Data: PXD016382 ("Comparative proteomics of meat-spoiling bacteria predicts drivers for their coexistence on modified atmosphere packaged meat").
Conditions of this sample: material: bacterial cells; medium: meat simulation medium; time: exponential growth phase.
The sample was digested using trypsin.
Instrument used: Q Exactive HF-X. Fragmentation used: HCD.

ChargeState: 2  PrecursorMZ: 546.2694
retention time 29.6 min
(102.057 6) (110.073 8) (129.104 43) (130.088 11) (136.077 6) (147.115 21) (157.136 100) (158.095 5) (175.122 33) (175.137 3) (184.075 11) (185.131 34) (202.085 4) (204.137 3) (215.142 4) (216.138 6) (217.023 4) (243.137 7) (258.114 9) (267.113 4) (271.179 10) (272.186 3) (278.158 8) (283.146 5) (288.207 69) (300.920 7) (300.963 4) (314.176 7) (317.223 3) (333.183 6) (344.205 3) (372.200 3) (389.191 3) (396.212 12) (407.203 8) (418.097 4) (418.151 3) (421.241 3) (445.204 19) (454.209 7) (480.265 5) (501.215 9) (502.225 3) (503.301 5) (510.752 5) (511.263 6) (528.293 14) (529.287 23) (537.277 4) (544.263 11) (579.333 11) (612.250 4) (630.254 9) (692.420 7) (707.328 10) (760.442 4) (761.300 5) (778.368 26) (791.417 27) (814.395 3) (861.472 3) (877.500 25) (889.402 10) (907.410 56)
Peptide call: AIEAYHEMK
Match confidence: 99%
Alternatives: nothing close
Elemental formula: C48H74N12O15S; Mass error: +11.5 ppm; Share of listed intensity explained: 53%
Annotation: 102.057 imm. E | 110.073 imm. H | 129.104 y1-H2O | 130.088 y1-NH3 | 136.077 imm. Y | 147.115 y1 | 157.136 a2 | 185.131 b2 | 215.142 int. IE-CO | 243.137 int. IE | 267.113 int. HE | 278.158 y2 | 314.176 b3 | 389.191 y3-H2O | 407.203 y3 | 445.204 y7-H2O++ | 454.209 y7++ | 501.215 int. EAYH | 510.752 y8++ | 544.263 y4 | 707.328 y5 | 778.368 y6 | 889.402 y7-H2O | 907.410 y7